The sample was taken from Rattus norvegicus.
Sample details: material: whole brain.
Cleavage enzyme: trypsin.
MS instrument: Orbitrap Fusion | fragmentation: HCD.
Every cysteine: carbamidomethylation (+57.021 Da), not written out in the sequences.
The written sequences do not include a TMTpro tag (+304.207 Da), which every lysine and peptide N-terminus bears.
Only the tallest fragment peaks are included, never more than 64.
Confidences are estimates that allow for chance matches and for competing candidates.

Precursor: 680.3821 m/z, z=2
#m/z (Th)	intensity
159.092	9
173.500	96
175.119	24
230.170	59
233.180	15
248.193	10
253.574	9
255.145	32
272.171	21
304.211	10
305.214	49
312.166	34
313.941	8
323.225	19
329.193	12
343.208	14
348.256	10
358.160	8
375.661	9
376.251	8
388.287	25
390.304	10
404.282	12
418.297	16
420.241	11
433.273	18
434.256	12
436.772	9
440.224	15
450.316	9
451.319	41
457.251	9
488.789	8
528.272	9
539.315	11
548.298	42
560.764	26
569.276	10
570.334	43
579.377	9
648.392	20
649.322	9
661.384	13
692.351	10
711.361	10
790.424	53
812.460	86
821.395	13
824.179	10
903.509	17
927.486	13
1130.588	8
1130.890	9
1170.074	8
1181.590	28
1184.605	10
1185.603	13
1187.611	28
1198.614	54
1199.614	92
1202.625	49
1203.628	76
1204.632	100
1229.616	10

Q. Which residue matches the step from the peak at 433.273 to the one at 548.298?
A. The peaks are 115.025 apart, matching aspartate (D) with residue mass 115.027.

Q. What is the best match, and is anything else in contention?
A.
  QDLEIQGPR [0.99]

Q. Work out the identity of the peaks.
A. {"y(7)": 812.460, "b(4)": 790.424, "intact tag": 305.214, "y(5)": 570.334, "b(2)": 548.298, "y(3)-NH3": 312.166, "y(2)-NH3": 255.145, "y(1)": 175.119, "y(2)": 272.171, "b(1)": 433.273, "b(5)": 903.509, "y(4)-NH3": 440.224, "y(8)": 927.486, "b(3)": 661.384, "y(3)": 329.193, "y(4)": 457.251, "internal-DLE": 358.160}

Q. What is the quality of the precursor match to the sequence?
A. Theoretical m/z 680.3812; mass error +1.3 ppm.

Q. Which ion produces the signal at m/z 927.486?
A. m/z 927.486 is y(8): the last 8 residues (DLEIQGPR), charge 1+.

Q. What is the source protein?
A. Trafficking protein particle complex subunit 8 (Trappc8, F1M9W9), residues 881 to 889.